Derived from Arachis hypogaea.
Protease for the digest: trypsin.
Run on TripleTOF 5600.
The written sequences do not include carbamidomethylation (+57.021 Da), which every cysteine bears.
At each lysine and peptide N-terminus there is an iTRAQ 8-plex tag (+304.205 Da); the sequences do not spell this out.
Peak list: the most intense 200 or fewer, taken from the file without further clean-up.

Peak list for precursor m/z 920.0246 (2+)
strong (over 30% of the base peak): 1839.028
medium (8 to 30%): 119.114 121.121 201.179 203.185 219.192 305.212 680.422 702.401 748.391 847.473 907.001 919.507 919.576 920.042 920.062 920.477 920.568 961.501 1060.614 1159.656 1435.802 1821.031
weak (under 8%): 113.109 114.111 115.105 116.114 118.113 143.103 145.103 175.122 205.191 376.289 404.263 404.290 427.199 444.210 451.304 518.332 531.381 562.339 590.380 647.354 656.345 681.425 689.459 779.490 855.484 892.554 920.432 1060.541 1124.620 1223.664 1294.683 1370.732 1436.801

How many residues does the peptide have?
It contains 11 residues.

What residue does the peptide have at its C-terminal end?
It is lysine (K).

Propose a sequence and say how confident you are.
VNETVNVVTQK
Assignment confidence: near certain
Could also be: none found

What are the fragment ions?
tag reporter at 113.109 | tag reporter at 114.111 | tag reporter at 115.105 | tag reporter at 116.114 | tag reporter at 118.113 | tag reporter at 119.114 | tag reporter at 121.121 | whole tag at 305.212 | a1 at 376.289 | b1 at 404.290 | int NETV at 444.210 | y1 at 451.304 | b2 at 518.332 | y2-NH3 at 562.339 | b3 at 647.354 | y3 at 680.422 | y3 isotope at 681.425 | b4 at 748.391 | y4 at 779.490 | b5 at 847.473 | prec²⁺ at 920.042 | b6 at 961.501 | b7 at 1060.614 | b8 at 1159.656 | b10-H2O at 1370.732 | y10 at 1435.802 | y10 isotope at 1436.801

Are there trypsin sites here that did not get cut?
It has none.

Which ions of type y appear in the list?
y1, y3, y4 and y10.